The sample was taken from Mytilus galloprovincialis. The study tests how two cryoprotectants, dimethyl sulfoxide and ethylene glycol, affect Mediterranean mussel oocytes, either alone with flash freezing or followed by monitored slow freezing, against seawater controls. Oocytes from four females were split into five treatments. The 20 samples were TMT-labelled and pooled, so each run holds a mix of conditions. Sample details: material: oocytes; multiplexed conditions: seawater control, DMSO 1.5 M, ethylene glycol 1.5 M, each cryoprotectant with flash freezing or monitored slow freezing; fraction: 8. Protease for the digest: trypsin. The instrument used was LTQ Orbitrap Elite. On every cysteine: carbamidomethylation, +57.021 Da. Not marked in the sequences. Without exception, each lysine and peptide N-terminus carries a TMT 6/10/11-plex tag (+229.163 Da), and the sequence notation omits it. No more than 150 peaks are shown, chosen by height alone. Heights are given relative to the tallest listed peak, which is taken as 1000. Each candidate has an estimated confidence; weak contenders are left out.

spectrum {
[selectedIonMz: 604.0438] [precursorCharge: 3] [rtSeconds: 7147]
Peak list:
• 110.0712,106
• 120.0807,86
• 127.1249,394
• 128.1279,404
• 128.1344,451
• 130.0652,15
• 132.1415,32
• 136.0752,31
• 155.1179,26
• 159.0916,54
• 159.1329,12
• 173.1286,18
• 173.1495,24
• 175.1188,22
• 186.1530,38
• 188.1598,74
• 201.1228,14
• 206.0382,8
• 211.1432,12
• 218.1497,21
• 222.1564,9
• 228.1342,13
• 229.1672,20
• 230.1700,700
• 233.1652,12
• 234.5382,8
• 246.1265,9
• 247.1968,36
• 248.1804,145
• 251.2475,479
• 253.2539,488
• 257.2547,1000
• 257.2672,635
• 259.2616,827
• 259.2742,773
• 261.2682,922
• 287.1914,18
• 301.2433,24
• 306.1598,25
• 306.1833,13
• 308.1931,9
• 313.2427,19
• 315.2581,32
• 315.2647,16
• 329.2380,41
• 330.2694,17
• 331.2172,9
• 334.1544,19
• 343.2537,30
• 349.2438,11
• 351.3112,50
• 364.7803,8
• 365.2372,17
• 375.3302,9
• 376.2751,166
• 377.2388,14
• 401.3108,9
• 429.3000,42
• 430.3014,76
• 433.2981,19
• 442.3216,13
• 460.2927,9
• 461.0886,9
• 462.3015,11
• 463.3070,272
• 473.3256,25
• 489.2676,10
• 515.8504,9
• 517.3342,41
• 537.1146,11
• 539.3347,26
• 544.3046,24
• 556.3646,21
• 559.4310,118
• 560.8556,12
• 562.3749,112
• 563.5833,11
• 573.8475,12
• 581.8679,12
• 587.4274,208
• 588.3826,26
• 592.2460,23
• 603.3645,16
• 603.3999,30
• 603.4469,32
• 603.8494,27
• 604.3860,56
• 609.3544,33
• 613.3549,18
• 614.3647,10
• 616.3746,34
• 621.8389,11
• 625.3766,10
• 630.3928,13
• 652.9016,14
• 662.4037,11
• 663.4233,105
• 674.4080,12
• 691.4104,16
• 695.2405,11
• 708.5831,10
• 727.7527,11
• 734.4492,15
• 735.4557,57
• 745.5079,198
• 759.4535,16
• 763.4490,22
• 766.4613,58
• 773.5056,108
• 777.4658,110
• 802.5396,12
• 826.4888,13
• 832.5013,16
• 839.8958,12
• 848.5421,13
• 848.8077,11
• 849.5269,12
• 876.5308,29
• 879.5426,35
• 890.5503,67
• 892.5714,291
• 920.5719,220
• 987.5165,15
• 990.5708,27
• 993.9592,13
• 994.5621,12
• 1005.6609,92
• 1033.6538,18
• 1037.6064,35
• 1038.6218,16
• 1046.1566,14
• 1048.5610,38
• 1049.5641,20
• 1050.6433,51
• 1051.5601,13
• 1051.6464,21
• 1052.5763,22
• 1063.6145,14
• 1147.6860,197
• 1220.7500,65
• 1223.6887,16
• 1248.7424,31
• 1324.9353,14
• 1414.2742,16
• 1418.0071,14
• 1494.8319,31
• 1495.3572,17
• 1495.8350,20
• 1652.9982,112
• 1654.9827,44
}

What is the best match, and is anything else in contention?
KWFLNTVSK - firm

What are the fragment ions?
ion	m/z
tag ion	230.1700
tag reporter	128.1344
tag reporter	128.1279
tag reporter	127.1249
a(3)	892.5714
y(2)	463.3070
b(3)	920.5719
b(1)	587.4274
a(2)	745.5079
y(1)	376.2751
a(1)	559.4310
y(3)	562.3749
y(5)	777.4658
b(2)	773.5056
y(4)	663.4233
a(4)	1005.6609
F immonium	120.0807
y(6)	890.5503
a(6)	1220.7500
W immonium	159.0916
b(4)++	517.3342
y(7)	1037.6064
b(6)	1248.7424
b(4)	1033.6538
y(5)-H2O	759.4535
y(8)	1223.6887
b(7)++	674.4080

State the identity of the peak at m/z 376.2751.
m/z 376.2751 is y(1): the last residue (K), charge 1+.

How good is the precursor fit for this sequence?
Taking 604.0447 as the calculated m/z, the error equals -1.4 ppm.

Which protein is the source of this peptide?
VWFD domain-containing protein (MGAL_10B075027, A0A8B6DL53), residues 1538 to 1546.

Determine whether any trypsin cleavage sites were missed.
1, located after K1.